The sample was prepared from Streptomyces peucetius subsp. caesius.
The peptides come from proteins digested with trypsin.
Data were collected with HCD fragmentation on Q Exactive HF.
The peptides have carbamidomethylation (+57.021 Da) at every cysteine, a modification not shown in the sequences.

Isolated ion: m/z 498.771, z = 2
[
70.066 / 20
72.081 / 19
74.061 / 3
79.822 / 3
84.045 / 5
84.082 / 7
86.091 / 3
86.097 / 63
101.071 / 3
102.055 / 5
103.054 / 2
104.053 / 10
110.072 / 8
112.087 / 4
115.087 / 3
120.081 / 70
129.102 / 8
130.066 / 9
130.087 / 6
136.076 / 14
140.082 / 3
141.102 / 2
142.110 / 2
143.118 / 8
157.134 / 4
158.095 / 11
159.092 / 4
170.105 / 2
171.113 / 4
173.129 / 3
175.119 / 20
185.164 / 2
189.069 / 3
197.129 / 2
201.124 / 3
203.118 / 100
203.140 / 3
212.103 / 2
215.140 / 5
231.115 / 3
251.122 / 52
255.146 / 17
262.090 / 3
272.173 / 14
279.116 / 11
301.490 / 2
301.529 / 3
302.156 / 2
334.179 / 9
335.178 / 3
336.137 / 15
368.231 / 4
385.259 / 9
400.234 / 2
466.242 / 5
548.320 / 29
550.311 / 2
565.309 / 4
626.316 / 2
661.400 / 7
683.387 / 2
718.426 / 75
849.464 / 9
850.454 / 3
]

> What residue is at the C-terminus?
It is arginine (R).

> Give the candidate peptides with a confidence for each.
{"FMGLYLPR": "near certain"}

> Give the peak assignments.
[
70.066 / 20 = imm(P)
72.081 / 19 = unknown
74.061 / 3 = unknown
79.822 / 3 = unknown
84.045 / 5 = unknown
84.082 / 7 = unknown
86.091 / 3 = unknown
86.097 / 63 = imm(L/I)
101.071 / 3 = unknown
102.055 / 5 = unknown
103.054 / 2 = unknown
104.053 / 10 = imm(M)
110.072 / 8 = unknown
112.087 / 4 = imm(R-17)
115.087 / 3 = unknown
120.081 / 70 = imm(F)
129.102 / 8 = unknown
130.066 / 9 = unknown
130.087 / 6 = unknown
136.076 / 14 = imm(Y)
140.082 / 3 = unknown
141.102 / 2 = unknown
142.110 / 2 = unknown
143.118 / 8 = internal GL-28
157.134 / 4 = unknown
158.095 / 11 = y1-17
159.092 / 4 = unknown
170.105 / 2 = unknown
171.113 / 4 = internal GL
173.129 / 3 = unknown
175.119 / 20 = y1
185.164 / 2 = unknown
189.069 / 3 = internal MG
197.129 / 2 = unknown
201.124 / 3 = unknown
203.118 / 100 = unknown
203.140 / 3 = unknown
212.103 / 2 = unknown
215.140 / 5 = unknown
231.115 / 3 = unknown
251.122 / 52 = a2
255.146 / 17 = y2-17
262.090 / 3 = unknown
272.173 / 14 = y2
279.116 / 11 = b2
301.490 / 2 = unknown
301.529 / 3 = unknown
302.156 / 2 = internal MGL
334.179 / 9 = internal GLY
335.178 / 3 = unknown
336.137 / 15 = b3
368.231 / 4 = y3-17
385.259 / 9 = y3
400.234 / 2 = unknown
466.242 / 5 = unknown
548.320 / 29 = y4
550.311 / 2 = unknown
565.309 / 4 = unknown
626.316 / 2 = unknown
661.400 / 7 = y5
683.387 / 2 = unknown
718.426 / 75 = y6
849.464 / 9 = y7
850.454 / 3 = unknown
]

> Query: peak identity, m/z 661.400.
The identity of the m/z 661.400 peak is y5: the last 5 residues (LYLPR), charge 1+.

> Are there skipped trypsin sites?
None present.

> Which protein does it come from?
FtsW/RodA/SpoVE family cell cycle protein (OGH68_18775, A0ABY6IC56), residues 215 to 222.

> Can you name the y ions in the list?
y1, y2, y3, y4, y5, y6 and y7.